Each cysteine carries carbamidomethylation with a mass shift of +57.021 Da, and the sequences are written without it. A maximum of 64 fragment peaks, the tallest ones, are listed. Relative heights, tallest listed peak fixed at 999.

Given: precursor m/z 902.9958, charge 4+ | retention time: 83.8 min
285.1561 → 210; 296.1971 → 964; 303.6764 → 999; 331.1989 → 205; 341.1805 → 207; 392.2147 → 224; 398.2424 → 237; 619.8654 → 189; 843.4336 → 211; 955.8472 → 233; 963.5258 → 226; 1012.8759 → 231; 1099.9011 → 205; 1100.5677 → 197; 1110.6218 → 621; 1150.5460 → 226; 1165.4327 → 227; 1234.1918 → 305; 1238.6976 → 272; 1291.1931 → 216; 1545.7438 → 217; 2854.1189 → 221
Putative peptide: VTIFNGLGQVNPDKTVTVGSETIKGHNIILATGSK
Certainty: 60%
Next best: none
Annotated peaks: int NGL = 285.1561, b3-18 = 296.1971, int PDK = 341.1805, y4 = 392.2147, y12^2+ = 619.8654, y19^2+ = 963.5258, y11 = 1110.6218, y12 = 1238.6976

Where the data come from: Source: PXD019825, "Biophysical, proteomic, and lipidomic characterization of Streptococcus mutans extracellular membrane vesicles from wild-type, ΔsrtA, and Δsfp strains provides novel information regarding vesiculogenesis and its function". The sample analysed here came from Streptococcus mutans serotype C. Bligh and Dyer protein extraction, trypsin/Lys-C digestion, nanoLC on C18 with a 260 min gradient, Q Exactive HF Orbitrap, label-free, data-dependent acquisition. Recorded for this sample: material: cytoplasmic membrane; medium: Terleckyj defined medium; genotype: wild type. The sample was digested using trypsin. What were the spectra measured on? Q Exactive HF.